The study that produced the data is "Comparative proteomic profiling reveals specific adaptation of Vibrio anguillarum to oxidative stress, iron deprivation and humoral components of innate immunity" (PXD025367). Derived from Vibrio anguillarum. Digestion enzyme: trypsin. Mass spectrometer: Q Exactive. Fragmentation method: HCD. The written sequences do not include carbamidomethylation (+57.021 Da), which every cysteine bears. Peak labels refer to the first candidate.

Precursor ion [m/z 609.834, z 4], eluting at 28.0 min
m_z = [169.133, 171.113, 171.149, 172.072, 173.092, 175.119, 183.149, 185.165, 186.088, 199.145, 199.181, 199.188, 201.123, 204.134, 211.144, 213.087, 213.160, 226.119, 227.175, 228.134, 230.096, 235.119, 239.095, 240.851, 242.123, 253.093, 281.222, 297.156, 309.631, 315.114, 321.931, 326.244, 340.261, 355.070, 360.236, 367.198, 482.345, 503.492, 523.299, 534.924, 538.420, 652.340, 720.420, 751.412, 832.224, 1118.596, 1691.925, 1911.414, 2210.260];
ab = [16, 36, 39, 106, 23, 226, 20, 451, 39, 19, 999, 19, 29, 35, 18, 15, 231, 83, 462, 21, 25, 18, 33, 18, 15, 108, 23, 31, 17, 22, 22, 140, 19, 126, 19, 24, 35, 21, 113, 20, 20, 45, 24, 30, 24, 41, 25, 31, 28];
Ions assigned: y1 175.12, y3 360.24, y4 523.30, y5 652.34, y6 751.41, y10 1118.60, b2 227.18, b3 326.24, a2 199.18, IG internal 171.11, LV-CO internal 185.17, SI internal 201.12, DP internal 213.09, LV internal 213.16, PQ internal 226.12, HD internal 253.09, PQA internal 297.16, GPC internal 315.11
Leading candidate: LLVIIGPCSIHDPQAAVEYGKR [very likely]
Modifications: only the fixed ones
Chemical formula: C109H178N30O31S
Neutral mass: 2435.307 Da
Order taken from the database: I4-D12, P13-A16, G20-K21